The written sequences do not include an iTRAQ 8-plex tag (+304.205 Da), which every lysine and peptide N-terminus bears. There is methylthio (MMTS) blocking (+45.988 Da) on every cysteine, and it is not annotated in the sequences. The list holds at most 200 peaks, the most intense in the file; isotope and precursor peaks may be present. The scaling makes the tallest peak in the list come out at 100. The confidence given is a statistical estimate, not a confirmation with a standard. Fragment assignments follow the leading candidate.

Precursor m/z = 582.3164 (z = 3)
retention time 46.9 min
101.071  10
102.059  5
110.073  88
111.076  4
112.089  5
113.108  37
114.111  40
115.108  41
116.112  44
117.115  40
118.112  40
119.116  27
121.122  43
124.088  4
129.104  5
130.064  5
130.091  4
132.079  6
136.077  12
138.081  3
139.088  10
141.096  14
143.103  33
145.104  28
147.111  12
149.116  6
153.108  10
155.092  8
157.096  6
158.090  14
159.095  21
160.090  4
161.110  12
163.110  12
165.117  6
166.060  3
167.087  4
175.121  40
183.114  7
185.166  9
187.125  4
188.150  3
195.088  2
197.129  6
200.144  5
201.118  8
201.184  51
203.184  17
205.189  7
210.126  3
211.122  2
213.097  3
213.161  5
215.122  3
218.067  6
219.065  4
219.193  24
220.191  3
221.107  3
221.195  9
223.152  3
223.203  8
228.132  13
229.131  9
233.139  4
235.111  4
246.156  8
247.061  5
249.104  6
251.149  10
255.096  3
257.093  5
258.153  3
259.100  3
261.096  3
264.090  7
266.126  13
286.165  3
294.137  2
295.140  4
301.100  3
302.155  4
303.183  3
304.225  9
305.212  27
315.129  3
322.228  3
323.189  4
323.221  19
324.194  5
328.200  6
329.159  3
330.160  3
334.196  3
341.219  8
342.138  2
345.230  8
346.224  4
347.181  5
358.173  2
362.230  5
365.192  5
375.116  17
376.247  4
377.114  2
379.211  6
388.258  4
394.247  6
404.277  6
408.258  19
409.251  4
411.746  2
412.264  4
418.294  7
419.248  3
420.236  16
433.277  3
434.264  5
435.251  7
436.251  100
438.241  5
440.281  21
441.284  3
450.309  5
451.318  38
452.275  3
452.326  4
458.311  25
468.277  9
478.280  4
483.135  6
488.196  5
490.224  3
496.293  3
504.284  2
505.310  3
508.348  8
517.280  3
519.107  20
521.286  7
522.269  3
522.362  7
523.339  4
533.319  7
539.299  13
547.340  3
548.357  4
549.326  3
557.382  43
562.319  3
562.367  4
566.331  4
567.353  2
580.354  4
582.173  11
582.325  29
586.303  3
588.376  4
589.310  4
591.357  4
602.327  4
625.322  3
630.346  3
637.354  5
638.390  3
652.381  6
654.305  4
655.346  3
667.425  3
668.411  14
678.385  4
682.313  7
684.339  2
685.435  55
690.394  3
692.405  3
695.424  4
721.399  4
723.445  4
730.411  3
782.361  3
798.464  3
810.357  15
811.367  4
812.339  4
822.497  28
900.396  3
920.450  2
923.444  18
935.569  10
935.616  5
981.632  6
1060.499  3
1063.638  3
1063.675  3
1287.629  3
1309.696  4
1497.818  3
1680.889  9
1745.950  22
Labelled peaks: 175.121 is y1+ +R, 246.156 is y2+ +A, 345.230 is y3+ +V, 458.311 is y4+ +I, 557.382 is y5+ +V, 685.435 is y6+ +Q, 822.497 is y7+ +H, 411.746 is y7++, 935.569 is y8+ +L, 1063.638 is y9+ +Q, 1309.696 is y11+ +PC, 655.346 is y11++, 436.251 is b1+ +M, 682.313 is b3+ +PC, 810.357 is b4+ +Q, 923.444 is b5+ +L, 1060.499 is b6+ +H, 1287.629 is b8+ +QV, 158.090 is y1-NH3+, 229.131 is y2-NH3+, 328.200 is y3-NH3+, 668.411 is y6-NH3+, 408.258 is a1+, 505.310 is a2+, 654.305 is a3+, 341.219 is int. QVI, 365.192 is int. HQV, 375.116 is int. PCQ, 379.211 is int. QLH, 478.280 is int. LHQV, 101.071 is imm. Q, 110.073 is imm. H, 305.212 is intact tag, 113.108 is reporter, 114.111 is reporter, 115.108 is reporter, 116.112 is reporter, 117.115 is reporter, 118.112 is reporter, 119.116 is reporter, 121.122 is reporter, 111.076 is imm. H M+1, 811.367 is b4+ M+1
Plausible peptides:
* MPCQLHQVIVAR (firm)
Elemental formula: C68[13C]7H129N22[15N]O18S3
Calculated monoisotopic mass: 1743.9253 Da
Precursor mass error: +1.2 ppm
Bond coverage: 10 of 11
From protein: Calpain-2 catalytic subunit (CAPN2, P17655)
Position in protein: 638-649
Organism: Homo sapiens

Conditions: Organism(s): Homo sapiens. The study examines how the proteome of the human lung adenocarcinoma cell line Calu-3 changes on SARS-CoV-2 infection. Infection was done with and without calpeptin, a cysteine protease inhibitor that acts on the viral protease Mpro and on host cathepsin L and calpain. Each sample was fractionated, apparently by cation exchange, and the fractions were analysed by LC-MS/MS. Experimental condition: strain: Calu-3; material: cells. The digestion used trypsin. Note that the instrument was TripleTOF 5600.